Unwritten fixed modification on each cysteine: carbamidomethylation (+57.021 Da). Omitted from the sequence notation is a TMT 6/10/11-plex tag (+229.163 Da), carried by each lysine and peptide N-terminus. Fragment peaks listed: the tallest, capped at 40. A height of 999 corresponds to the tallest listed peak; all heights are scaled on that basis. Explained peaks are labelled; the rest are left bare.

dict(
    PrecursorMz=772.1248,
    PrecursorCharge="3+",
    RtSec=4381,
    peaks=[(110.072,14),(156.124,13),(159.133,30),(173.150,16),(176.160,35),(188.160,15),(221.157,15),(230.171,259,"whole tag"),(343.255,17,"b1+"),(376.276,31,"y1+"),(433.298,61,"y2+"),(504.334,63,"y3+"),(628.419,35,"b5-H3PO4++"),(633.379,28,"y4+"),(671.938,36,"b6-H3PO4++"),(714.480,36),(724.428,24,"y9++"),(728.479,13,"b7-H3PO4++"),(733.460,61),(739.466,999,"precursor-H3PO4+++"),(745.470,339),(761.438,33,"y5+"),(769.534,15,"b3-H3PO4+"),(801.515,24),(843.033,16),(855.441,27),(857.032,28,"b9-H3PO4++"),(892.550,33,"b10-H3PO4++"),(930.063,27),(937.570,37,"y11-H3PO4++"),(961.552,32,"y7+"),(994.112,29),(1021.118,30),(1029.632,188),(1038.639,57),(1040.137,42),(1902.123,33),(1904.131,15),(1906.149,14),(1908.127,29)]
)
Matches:
  LKS(ph)KESLQEAGK [99%]
Modifications: phosphorylation on S3
Molecular formula: C88[13C]16H181N20[15N]4O31P
Intensity explained: 61%
Bond coverage: 8 of 11
Protein: Monocarboxylate transporter 1 (Slc16a1, P53986)
Location: 208-219
Organism: Mus musculus
Observed mass: 2313.353 Da
Order not fixed by the main ion series: K2-S3, K4-E5, S6-L7

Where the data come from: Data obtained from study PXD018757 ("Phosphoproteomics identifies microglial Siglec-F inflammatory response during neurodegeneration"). Origin (species): Mus musculus. Conditions of this sample: method: TMT labelled, phosphopeptide enrichment, LC-MS/MS. Protease: trypsin. Fragmentation by HCD.